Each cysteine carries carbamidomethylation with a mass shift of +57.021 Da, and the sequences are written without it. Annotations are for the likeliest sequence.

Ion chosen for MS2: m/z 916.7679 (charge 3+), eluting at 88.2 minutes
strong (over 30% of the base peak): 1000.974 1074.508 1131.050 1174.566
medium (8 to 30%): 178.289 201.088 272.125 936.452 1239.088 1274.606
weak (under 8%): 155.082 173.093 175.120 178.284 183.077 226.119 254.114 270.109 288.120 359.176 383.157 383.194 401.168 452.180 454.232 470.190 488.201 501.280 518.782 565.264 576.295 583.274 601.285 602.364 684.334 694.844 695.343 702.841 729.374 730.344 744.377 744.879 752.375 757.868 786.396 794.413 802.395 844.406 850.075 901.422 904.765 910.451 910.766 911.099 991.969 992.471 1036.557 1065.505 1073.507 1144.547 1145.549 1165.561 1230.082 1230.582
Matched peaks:
| m/z | ion |
|---|---|
| 175.120 | y1 +R |
| 602.364 | y6 |
| 1036.557 | y9 +RYD |
| 518.782 | y9++ |
| 576.295 | y10++ +D |
| 684.334 | y12++ +SE |
| 757.868 | y13++ +F |
| 936.452 | y16++ +N(-nh3)LF |
| 1000.974 | y17++ +E |
| 1074.508 | y18++ +F |
| 1131.050 | y19++ +L |
| 1174.566 | y20++ +S |
| 1239.088 | y21++ +E |
| 1274.606 | y22++ +A |
| 850.075 | y22+++ |
| 201.088 | b2 +EA |
| 272.125 | b3 +A |
| 401.168 | b4 +E |
| 488.201 | b5 +S |
| 601.285 | b6 +L |
| 991.969 | y17-H2O++ |
| 992.471 | y17-NH3++ |
| 1065.505 | y18-H2O++ |
| 1165.561 | y20-H2O++ |
| 1230.082 | y21-H2O++ |
| 1230.582 | y21-NH3++ |
| 183.077 | b2-H2O |
| 254.114 | b3-H2O |
| 383.157 | b4-H2O |
| 470.190 | b5-H2O |
| 583.274 | b6-H2O |
| 730.344 | b7-H2O |
| 173.093 | a2 |
| 910.766 | precursor-H2O+++ |
| 911.099 | precursor-NH3+++ |
| 270.109 | AES-H2O internal |
| 288.120 | AES internal |
Ranked matches:
1. EAAESLFEN(-nh3)LFFSEDRYDLSAVGR [0.70]
Neutral mass: 2747.282 Da

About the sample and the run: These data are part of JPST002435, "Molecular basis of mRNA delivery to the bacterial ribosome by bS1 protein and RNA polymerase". The biological source of the sample is Escherichia coli. Sample conditions: fraction: peptide SEC fraction 7. The proteins were cleaved with trypsin. Run on Orbitrap Fusion Lumos, fragmented with HCD.